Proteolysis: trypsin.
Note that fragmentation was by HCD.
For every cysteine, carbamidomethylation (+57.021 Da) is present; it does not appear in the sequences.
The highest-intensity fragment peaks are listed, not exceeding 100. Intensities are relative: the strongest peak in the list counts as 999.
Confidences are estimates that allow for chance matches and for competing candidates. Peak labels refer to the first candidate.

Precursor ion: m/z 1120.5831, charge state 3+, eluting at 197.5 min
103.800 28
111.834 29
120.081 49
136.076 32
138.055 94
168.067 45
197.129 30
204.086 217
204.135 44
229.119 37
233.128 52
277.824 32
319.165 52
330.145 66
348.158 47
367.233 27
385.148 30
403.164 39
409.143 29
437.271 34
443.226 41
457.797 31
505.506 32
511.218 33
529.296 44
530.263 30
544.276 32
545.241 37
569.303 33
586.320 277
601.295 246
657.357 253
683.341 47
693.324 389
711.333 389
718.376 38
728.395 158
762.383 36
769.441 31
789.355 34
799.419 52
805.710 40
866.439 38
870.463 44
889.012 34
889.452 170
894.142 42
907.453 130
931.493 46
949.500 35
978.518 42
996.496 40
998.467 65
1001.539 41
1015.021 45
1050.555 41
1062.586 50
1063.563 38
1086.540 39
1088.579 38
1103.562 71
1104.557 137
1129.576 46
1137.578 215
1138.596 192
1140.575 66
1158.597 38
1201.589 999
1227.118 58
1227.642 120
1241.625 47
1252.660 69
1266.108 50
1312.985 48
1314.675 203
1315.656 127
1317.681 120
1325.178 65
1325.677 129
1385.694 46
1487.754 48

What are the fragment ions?
204.135,y2
319.165,y3
529.296,y5
586.320,y6
657.357,y7
728.395,y8
799.419,y9
870.463,y10
1104.557,y12
1201.589,y13
601.295,y13++
1314.675,y14
1385.694,y15
1227.118,y26++
1325.178,y28++
348.158,b3
511.218,b4
711.333,b6
907.453,b8
1103.562,b10
1315.656,b12
569.303,y6-NH3
1086.540,y12-H2O
330.145,b3-H2O
693.324,b6-H2O
889.452,b8-H2O
683.341,a6
197.129,internal PV
229.119,internal LD
403.164,internal PSM(+15.99)A
545.241,internal PSM(+15.99)AAA
136.076,imm. Y
1325.677,y28++ isotope

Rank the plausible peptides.
YSPYSIPVPVPDGSSLLTTALPSM(+15.99)AAAAGPLDGK [99%]

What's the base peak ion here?
m/z: 1201.589 | Ion: y13 | Description: the last 13 residues (PSMAAAAGPLDGK), charge 1+

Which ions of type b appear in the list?
b3, b4, b6, b8, b10 and b12.

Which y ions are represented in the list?
y2, y3, y5, y6, y7, y8, y9, y10, y12, y13, y14, y15, y26 and y28.